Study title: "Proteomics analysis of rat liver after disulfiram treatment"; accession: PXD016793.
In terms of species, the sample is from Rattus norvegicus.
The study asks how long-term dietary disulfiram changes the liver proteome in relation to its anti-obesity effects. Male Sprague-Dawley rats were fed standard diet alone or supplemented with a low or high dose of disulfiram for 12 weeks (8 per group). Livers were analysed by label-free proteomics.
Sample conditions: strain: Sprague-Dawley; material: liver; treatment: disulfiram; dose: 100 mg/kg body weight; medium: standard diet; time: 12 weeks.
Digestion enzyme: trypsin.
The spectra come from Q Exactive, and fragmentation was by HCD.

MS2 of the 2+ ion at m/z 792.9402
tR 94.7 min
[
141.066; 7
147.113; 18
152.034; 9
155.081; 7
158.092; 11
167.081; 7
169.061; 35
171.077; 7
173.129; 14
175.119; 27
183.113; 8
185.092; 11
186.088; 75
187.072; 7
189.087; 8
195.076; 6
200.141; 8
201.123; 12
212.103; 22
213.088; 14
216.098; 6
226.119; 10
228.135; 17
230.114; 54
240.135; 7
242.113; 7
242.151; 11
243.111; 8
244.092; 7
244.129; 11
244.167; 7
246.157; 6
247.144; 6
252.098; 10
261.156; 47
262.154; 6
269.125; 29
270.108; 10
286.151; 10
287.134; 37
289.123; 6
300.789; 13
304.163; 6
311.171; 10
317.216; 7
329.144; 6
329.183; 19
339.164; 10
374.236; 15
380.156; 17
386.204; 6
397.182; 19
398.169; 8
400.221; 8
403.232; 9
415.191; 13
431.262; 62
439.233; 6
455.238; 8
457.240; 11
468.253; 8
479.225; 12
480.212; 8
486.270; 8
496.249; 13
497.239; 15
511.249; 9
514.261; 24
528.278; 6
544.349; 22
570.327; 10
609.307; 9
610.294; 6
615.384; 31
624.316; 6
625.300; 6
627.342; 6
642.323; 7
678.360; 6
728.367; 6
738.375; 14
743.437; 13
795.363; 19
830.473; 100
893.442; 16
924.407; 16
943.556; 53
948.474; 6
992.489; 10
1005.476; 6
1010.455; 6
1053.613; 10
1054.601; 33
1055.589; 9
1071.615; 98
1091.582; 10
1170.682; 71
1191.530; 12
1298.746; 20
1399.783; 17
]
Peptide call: GQTQVQISQALGLNK (99%)
Modifications: none
Molecular formula: C67H117N21O23
Monoisotopic mass: 1583.8631 Da
Cleavages seen: 13 of 14
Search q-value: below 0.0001
Precursor neutral mass: 1583.866 Da
Interpreted peaks: 147.113: y1, 158.092: a2, 169.061: b2-NH3, 173.129: internal IS-CO, 183.113: internal IS-H2O, 186.088: b2, 200.141: internal QV-CO, 201.123: internal IS, 212.103: internal QT-H2O, 216.098: internal SQ, 228.135: internal QV, 230.114: internal QT, 242.151: internal QI, 244.129: y2-NH3, 261.156: y2, 269.125: b3-H2O, 270.108: b3-NH3, 287.134: b3, 311.171: internal TQV-H2O, 329.183: internal TQV, 374.236: y3, 397.182: b4-H2O, 398.169: b4-NH3, 400.221: internal ISQA, 415.191: b4, 431.262: y4, 457.240: internal QTQV, 486.270: a5, 496.249: b5-H2O, 497.239: b5-NH3, 514.261: b5, 544.349: y5, 615.384: y6, 624.316: b6-H2O, 625.300: b6-NH3, 642.323: b6, 738.375: b7-NH3, 743.437: y7, 830.473: y8, 943.556: y9, 1053.613: y10-H2O, 1054.601: y10-NH3, 1071.615: y10, 1170.682: y11, 1298.746: y12, 1399.783: y13